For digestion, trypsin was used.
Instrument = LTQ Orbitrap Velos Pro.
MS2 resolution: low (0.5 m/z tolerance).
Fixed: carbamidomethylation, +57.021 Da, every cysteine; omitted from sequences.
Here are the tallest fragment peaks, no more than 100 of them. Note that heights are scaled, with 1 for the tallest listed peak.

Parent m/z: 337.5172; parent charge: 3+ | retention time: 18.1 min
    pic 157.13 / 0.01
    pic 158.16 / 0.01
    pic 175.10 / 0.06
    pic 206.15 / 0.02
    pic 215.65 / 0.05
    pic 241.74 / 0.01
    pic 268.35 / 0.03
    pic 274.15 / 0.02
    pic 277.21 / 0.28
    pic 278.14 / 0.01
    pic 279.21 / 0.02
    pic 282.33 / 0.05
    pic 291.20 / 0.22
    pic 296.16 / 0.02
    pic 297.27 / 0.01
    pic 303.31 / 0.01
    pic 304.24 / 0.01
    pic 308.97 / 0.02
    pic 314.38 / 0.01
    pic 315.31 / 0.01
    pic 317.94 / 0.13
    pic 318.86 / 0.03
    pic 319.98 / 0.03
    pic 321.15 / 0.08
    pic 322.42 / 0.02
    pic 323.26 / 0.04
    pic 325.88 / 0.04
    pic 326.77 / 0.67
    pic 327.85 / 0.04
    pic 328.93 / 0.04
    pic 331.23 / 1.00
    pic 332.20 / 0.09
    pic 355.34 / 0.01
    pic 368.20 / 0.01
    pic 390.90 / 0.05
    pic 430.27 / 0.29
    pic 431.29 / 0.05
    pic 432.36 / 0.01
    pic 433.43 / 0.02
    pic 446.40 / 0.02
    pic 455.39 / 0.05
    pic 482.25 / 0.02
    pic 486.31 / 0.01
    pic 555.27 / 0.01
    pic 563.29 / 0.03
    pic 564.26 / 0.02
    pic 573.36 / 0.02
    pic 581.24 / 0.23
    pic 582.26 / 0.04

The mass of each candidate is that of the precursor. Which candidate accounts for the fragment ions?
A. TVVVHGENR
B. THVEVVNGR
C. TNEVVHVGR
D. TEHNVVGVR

D, which is TEHNVVGVR. Matched b and y fragment ions: 4 for A, 2 for B, 4 for C and 13 for D.

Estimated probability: 99%
Matched peaks: 175.10 [y1], 331.23 [y3], 430.27 [y4], 215.65 [y4^2+], 322.42 [y6^2+], 390.90 [y7^2+], 455.39 [y8^2+], 482.25 [b4], 581.24 [b5], 291.20 [b5^2+], 563.29 [b5-H2O], 431.29 [y4 isotope], 582.26 [b5 isotope]